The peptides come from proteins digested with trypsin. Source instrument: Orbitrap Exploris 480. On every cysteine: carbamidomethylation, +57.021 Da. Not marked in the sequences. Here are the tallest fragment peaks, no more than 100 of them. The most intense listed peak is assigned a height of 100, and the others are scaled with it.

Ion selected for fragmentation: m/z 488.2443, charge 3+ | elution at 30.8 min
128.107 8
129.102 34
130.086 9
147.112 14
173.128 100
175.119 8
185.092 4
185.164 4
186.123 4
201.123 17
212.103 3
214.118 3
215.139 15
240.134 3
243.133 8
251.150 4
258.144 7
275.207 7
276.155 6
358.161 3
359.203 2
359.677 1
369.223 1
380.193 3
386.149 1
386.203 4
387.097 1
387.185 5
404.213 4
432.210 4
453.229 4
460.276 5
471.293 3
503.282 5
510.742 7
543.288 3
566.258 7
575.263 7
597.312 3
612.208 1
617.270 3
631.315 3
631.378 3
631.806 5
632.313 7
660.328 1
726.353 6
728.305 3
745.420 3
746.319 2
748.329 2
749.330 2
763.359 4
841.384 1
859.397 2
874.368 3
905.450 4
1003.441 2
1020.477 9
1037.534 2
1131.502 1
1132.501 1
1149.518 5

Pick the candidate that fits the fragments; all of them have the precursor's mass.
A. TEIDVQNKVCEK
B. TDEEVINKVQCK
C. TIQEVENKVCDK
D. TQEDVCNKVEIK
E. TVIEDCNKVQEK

E, peptide TVIEDCNKVQEK. b and y ion matches: 4 for A, 1 for B, 2 for C, 1 for D and 14 for E.

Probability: 99%
Fragment ions:
129.102	y1-H2O
130.086	y1-NH3
147.112	y1
173.128	a2
201.123	b2
215.139	int(IE-CO)
243.133	int(IE)
258.144	y2-H2O
276.155	y2
358.161	int(IED)
386.203	y3-H2O
387.185	y3-NH3
404.213	y3
453.229	y7++
503.282	y4
510.742	y8++
566.258	y9-H2O++
575.263	y9++
631.378	y5
631.806	y10++
745.420	y6
905.450	y7
1003.441	y8-NH3
1020.477	y8
1131.502	y9-H2O
1132.501	y9-NH3
1149.518	y9